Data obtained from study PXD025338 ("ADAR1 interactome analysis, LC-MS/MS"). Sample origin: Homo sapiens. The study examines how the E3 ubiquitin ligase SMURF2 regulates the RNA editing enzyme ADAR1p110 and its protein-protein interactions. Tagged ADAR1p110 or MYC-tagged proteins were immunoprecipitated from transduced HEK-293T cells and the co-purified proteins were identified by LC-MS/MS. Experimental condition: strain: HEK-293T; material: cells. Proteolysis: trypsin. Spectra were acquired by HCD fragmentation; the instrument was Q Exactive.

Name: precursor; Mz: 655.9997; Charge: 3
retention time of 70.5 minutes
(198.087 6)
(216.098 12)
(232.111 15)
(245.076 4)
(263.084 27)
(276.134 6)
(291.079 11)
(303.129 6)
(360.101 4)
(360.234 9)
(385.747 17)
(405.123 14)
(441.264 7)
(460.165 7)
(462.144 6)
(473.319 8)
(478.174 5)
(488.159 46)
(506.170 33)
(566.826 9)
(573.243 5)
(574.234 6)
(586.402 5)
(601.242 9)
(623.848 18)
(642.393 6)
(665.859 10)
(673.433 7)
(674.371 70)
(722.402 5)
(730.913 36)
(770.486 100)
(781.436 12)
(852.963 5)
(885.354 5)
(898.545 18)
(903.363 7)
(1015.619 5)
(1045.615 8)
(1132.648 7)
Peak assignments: internal NT-H2O 198.09; internal NT 216.10; a2 263.08; internal FQ 276.13; b2 291.08; internal TNS 303.13; y3 360.23; y7++ 385.75; b3 405.12; y8-NH3++ 441.26; y4 473.32; a4 478.17; b4-H2O 488.16; b4 506.17; y10++ 566.83; y5 586.40; b5-H2O 601.24; y11++ 623.85; y12-NH3++ 665.86; y6 673.43; y12++ 674.37; y13-NH3++ 722.40; y13++ 730.91; y7 770.49; y14++ 781.44; y8 898.55; b8-H2O 903.36; y9 1045.62; y10 1132.65
Ranked matches:
1. C[+39.9949]FNTLTNSFQPSLLGRK | 75%
Measured neutral mass: 1964.977 Da